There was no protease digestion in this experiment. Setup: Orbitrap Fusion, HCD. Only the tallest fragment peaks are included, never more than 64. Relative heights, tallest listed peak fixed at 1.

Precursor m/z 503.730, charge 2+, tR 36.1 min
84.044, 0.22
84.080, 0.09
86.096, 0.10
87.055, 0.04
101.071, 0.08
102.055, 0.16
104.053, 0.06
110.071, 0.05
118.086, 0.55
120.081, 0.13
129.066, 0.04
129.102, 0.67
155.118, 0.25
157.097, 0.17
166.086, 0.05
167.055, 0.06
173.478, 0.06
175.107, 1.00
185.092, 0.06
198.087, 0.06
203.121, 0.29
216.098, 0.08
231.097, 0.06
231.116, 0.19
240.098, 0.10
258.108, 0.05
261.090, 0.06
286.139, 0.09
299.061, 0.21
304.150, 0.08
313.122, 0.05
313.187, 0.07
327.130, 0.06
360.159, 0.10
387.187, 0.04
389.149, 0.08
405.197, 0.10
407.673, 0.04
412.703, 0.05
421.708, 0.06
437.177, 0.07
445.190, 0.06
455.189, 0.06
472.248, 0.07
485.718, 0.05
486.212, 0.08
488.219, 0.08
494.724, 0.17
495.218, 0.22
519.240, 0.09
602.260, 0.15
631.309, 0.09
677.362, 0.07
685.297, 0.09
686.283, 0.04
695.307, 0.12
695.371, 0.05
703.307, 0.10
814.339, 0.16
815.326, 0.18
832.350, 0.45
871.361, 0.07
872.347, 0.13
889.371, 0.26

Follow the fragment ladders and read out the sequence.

Given a precursor m/z of 503.730 and a charge of 2+, the neutral mass equals 1005.445 Da.

y series, read from the C-terminus, starting from water plus a proton (19.018):
y1 118.086: +99.068 = V
y2 175.107: +57.021 = G
y3 304.150: +129.043 = E
y4 405.197: +101.047 = T
y5 519.240: +114.043 = N
Subtracting the last y ion from MH+: 487.21 = a gap that this step does not resolve

From the N-terminus, the b series, with one proton (1.007) as its origin:
b2 231.116: +230.109 = a gap (could be E + T, or M + V, in either order)
b3 360.159: +129.043 = E
b4 488.219: +128.060 = Q
b5 602.260: +114.041 = N
b6 703.307: +101.047 = T
b7 832.350: +129.043 = E
b8 889.371: +57.021 = G
Delta mass, final b ion to full peptide (MH+ minus water): 99.07 = V

Putting the steps together: [230.109 Da]EQNTEGV. This is not a full sequence.

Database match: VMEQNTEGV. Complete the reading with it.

230.109 = VM (calculated 230.109)
Whole peptide: calculated 1005.444 Da, measured 1005.445.

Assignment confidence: 0.99
Fragment matches: 175.11: y2, 118.09: y1, 832.35: b7, 203.12: a2, 889.37: b8, 495.22: parent-NH3 2+, 84.04: immonium E-H2O, 231.12: b2, 815.33: b7-NH3, 494.72: parent-H2O 2+, 157.10: y2-H2O, 102.06: immonium E, 814.34: b7-H2O, 602.26: b5, 872.35: b8-NH3, 703.31: b6, 405.20: y4, 360.16: b3, 240.10: int. EQ-H2O, 519.24: y5, 286.14: y3-H2O, 685.30: b6-H2O, 101.07: immonium Q, 389.15: int. MEQ, 488.22: b4, 304.15: y3, 216.10: int. NT, 871.36: b8-H2O, 231.10: int. TE, 198.09: int. NT-H2O, 261.09: int. ME, 104.05: immonium M, 258.11: int. EQ, 387.19: y4-H2O, 686.28: b6-NH3, 87.06: immonium N